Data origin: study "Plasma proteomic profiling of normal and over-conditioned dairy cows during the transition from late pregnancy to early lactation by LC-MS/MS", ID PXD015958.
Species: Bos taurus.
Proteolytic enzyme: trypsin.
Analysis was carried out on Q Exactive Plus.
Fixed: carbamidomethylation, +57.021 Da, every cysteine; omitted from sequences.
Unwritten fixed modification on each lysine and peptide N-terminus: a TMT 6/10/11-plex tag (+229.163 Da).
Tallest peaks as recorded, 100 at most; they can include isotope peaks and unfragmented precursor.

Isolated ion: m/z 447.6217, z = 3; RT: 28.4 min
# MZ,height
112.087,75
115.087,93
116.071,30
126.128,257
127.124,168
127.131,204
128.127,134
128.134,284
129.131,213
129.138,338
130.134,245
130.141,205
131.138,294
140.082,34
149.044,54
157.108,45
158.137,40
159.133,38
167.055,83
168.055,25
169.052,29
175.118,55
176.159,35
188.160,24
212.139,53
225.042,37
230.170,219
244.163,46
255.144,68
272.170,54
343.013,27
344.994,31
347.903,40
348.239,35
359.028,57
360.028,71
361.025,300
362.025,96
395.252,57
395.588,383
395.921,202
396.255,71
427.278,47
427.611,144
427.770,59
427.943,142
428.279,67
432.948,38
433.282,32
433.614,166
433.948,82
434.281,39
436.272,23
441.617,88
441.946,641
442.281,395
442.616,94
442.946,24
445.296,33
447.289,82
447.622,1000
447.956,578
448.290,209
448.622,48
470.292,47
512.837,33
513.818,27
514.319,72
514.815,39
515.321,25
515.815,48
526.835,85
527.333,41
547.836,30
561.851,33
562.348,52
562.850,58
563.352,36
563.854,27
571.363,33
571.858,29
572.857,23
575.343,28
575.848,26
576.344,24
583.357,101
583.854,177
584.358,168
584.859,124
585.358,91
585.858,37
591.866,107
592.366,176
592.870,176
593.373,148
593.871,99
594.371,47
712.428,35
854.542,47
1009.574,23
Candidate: TRPQKPR
P(correct): 0.60
Neutral mass: 1339.843 Da
Assigned peaks: 447.622 [prec³⁺]; 441.946 [prec-NH3³⁺]; 447.956 [prec³⁺ isotope]; 442.281 [prec-NH3³⁺ isotope]; 129.138 [reporter]; 131.138 [reporter]; 128.134 [reporter]; 126.128 [reporter]; 130.134 [reporter]; 230.170 [intact tag]; 129.131 [reporter]; 448.290 [prec³⁺ 2nd isotope]; 130.141 [reporter]; 127.131 [reporter]; 127.124 [reporter]; 128.127 [reporter]; 442.616 [prec-NH3³⁺ 2nd isotope]; 441.617 [prec-H2O³⁺]; 526.835 [b5-NH3²⁺]; 112.087 [Imm-R-NH3]; 255.144 [y2-NH3]; 427.770 [y5²⁺]; 175.118 [y1]; 272.170 [y2]; 448.622 [prec³⁺ 3rd isotope]; 470.292 [b2-NH3]; 854.542 [y5]; 244.163 [b2²⁺]; 157.108 [y1-H2O]; 527.333 [b5-NH3²⁺ isotope]; 712.428 [b4]; 442.946 [prec-NH3³⁺ 3rd isotope]